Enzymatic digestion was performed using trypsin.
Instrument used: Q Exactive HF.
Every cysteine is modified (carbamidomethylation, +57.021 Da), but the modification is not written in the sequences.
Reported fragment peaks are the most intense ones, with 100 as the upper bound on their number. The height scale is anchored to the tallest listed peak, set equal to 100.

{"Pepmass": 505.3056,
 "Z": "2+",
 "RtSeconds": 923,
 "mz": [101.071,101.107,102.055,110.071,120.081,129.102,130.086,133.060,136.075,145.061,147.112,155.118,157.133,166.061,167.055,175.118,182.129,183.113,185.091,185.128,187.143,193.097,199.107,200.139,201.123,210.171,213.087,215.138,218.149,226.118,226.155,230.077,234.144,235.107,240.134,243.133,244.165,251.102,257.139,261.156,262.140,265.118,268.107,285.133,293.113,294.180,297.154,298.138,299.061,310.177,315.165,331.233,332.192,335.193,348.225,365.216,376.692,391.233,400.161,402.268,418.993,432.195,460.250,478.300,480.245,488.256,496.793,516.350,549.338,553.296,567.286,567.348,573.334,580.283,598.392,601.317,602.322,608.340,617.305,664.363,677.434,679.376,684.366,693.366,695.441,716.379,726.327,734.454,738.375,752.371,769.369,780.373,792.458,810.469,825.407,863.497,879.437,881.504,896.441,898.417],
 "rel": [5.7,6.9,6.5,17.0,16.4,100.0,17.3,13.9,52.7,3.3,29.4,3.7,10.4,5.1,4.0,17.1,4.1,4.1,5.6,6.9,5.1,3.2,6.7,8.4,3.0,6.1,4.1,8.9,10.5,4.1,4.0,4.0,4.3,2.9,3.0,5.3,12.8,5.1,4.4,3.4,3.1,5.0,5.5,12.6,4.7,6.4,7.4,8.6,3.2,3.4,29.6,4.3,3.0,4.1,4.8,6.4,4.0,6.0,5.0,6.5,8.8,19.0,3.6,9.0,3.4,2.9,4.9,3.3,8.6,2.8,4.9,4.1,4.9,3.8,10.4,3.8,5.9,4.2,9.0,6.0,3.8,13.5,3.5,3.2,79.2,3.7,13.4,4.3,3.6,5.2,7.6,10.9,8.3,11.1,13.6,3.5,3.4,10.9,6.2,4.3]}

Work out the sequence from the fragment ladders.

With a charge of 2+, the precursor at m/z 505.3056 amounts to 1008.597 Da as a neutral molecule.

Start at 19.018 (water plus a proton) and follow the y series from the C-terminus:
y1 147.112: +128.094 = K
y2 218.149: +71.037 = A
y3 331.233: +113.084 = L/I
y4 402.268: +71.035 = A
y6 598.392: +196.124 = a gap consistent with P + V
y7 695.441: +97.049 = P
y8 810.469: +115.028 = D
y9 881.504: +71.035 = A
Step from the final y ion to the whole peptide (MH+): 128.10 = K

b-ion series, N-terminus onward, starting at 1.007 (a proton):
b2 200.139: +199.132 = a gap consistent with A + K
b3 315.165: +115.026 = D
b? 608.340: +293.175 = a gap consistent with H + R
b? 679.376: +71.036 = A
b? 792.458: +113.082 = L/I
b? 863.497: +71.039 = A
From the final b ion to the full peptide (MH+, water subtracted): 128.10 = K

These steps get as far as KADP[196.124 Da]ALAK, leaving the gaps open. I and L are not distinguished.

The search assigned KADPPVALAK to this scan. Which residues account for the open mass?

196.124 = PV (calculated 196.121)
The whole peptide comes to 1008.597 Da, against 1008.597 measured.

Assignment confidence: 0.99
Peak identities:
- 147.112: y1+
- 218.149: y2+
- 331.233: y3+
- 402.268: y4+
- 598.392: y6+
- 695.441: y7+
- 348.225: y7++
- 810.469: y8+
- 881.504: y9+
- 200.139: b2+
- 315.165: b3+
- 608.340: b6+
- 679.376: b7+
- 792.458: b8+
- 863.497: b9+
- 129.102: y1-H2O+
- 130.086: y1-NH3+
- 201.123: y2-NH3+
- 182.129: b2-H2O+
- 183.113: b2-NH3+
- 297.154: b3-H2O+
- 298.138: b3-NH3+
- 101.107: a1+
- 496.793: precursor-NH3++
- 294.180: internal-PPV
- 365.216: internal-PPVA
- 478.300: internal-PPVAL
- 549.338: internal-PPVALA